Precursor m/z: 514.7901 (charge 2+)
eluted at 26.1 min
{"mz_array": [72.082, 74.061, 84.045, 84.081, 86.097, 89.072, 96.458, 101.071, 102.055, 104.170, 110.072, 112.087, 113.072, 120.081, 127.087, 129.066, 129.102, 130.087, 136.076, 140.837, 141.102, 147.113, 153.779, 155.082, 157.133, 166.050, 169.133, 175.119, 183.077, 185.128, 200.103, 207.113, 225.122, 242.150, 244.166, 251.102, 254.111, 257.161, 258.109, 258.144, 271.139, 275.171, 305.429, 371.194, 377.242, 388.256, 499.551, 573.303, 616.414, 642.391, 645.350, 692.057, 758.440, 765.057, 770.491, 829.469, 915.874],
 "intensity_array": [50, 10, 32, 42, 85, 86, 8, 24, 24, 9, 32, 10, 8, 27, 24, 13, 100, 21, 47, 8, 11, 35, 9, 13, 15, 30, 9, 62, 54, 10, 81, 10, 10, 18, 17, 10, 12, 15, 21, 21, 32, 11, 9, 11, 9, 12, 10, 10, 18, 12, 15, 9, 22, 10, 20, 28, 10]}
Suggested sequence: AQAIEQLQK (confidence 99%)
PTMs: none
Elemental formula: C44H77N13O15
Theoretical neutral mass: 1027.5662 Da
Error: -0.5 ppm
Intensity explained: 49%
Bond coverage: 6 of 8
Observed mass: 1027.566 Da
Residues whose order the peaks leave open: A1-Q2, E5-Q6
Fragment annotation: y1 = 147.11, y2 = 275.17, y3 = 388.26, y5 = 645.35, y6 = 758.44, y7 = 829.47, b2 = 200.10, b3 = 271.14, y1-H2O = 129.10, y1-NH3 = 130.09, y2-H2O = 257.16, y2-NH3 = 258.14, b2-NH3 = 183.08, b3-NH3 = 254.11, internal IEQ = 371.19, immonium E-H2O = 84.05, immonium K-NH3 = 84.08, immonium L/I = 86.10, immonium Q = 101.07, immonium E = 102.06

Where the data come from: Protease used: trypsin. The instrument was Q Exactive, and the fragmentation method was HCD.